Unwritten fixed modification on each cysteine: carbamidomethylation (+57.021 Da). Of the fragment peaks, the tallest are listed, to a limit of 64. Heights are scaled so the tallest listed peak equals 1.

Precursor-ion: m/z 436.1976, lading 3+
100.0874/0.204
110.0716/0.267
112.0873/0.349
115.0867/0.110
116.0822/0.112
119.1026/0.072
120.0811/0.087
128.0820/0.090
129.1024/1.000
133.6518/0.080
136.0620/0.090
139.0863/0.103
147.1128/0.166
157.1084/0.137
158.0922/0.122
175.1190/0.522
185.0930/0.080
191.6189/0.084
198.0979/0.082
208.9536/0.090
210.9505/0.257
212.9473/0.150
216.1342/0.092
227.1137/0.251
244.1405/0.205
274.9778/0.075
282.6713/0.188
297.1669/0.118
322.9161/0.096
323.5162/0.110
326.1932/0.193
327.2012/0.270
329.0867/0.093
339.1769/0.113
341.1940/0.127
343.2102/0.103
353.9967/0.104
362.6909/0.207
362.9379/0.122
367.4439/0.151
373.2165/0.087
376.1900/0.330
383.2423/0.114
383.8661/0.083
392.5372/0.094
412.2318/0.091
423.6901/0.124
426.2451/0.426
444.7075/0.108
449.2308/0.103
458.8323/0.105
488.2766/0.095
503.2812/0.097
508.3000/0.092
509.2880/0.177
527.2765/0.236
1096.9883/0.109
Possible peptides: not identified
Measured neutral mass: 1305.571 Da

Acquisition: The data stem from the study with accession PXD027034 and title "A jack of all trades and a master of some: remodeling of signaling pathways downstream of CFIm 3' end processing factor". The material is from Homo sapiens. Experimental condition: material: cultured cells (cell line). Mass spectrometer used: Q Exactive HF.